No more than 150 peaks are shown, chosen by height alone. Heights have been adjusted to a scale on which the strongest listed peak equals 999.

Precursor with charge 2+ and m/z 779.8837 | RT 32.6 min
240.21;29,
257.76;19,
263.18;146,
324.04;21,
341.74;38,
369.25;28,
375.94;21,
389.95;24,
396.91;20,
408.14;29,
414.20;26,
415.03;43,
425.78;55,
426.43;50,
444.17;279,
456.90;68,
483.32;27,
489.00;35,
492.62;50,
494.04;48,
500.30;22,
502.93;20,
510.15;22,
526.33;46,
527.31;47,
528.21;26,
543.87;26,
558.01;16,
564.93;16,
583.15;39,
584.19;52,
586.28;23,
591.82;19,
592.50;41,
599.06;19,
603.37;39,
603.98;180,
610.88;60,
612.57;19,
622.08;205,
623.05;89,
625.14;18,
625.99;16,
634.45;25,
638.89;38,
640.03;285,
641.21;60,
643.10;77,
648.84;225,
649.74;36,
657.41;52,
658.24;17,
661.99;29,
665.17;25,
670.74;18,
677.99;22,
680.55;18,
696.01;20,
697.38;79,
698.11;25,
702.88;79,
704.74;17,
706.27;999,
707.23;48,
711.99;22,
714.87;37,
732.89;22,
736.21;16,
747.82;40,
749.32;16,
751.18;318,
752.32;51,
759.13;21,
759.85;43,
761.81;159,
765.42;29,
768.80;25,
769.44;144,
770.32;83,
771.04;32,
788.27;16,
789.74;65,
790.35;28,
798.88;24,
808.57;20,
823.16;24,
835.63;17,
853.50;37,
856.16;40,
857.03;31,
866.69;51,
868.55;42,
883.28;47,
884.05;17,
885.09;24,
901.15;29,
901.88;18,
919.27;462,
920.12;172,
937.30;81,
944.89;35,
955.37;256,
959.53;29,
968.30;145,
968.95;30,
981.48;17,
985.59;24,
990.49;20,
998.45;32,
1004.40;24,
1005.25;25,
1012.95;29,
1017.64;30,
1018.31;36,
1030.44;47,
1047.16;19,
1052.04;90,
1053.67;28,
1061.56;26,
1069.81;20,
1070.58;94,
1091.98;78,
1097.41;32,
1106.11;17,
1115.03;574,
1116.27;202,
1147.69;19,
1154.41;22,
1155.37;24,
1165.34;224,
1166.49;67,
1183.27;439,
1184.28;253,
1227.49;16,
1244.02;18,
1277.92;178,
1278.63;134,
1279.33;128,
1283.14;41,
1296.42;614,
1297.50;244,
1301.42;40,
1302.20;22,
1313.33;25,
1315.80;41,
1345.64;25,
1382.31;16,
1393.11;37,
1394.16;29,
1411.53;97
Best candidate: EKGEPVESVDLLDE
Confidence in the match: 99%
Close rivals: none
Chemical formula: C66H107N15O28; Calculated mass: 1557.7410 Da; Precursor mass error: +7.6 ppm; Taxon: Trichococcus patagoniensis; Neutral mass: 1557.753 Da; Residues the ladder does not order: E1-K2, G3-E4
Fragment assignments: y2 (263.18), y3 (375.94), y4 (489.00), y5 (603.98), y7 (790.35), y8 (919.27), y9 (1018.31), y12 (1301.42), b4 (444.17), b6 (640.03), b7 (769.44), b8 (856.16), b9 (955.37), b10 (1070.58), b11 (1183.27), b12 (1296.42), b12^2 (648.84), b13 (1411.53), y10-H2O (1097.41), b6-H2O (622.08), b7-H2O (751.18), b9-H2O (937.30), b11-H2O (1165.34), b12-H2O (1278.63), b13^2 or y13-H2O^2 (706.27), b6 isotope (641.21), b7 isotope (770.32), y8 isotope (920.12), b11 isotope (1184.28), b12 isotope (1297.50)

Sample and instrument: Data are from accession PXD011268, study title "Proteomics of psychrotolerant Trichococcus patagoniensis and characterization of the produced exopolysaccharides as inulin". Sample organism: Trichococcus patagoniensis. Proteins were cut into peptides with trypsin. The instrument in this experiment was LTQ Orbitrap; ions were fragmented by CID. MS2 resolution: low (0.5 m/z tolerance).